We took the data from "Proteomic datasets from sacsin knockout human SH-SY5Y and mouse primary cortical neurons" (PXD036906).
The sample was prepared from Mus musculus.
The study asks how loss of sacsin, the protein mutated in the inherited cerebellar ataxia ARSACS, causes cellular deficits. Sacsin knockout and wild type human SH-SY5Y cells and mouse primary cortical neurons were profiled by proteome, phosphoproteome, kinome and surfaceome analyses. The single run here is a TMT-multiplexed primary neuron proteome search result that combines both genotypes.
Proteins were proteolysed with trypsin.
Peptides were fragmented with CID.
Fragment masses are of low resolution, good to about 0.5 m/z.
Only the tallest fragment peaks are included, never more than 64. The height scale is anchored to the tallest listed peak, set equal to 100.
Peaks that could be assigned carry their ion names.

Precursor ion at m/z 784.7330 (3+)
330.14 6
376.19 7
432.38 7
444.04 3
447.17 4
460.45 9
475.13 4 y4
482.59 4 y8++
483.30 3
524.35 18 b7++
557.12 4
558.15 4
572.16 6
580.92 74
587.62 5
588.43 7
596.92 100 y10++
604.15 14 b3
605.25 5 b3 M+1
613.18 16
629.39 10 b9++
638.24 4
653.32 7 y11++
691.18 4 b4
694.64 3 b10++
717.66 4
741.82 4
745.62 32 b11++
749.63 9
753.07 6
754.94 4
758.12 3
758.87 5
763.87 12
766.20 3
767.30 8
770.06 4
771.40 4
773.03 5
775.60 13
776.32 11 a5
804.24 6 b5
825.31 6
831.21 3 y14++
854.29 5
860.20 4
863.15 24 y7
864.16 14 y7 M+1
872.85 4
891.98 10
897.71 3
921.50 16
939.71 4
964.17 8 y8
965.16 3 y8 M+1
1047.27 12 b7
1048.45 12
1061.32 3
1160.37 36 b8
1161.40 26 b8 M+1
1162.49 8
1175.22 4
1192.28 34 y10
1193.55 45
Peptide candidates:
1. (tmt)-NFISLDQLPMTPQYNEGR (99%)
Modifications: a TMT 6/10/11-plex tag on the N-terminus | Precursor error: -0.5 ppm | Neutral mass: 2351.177 Da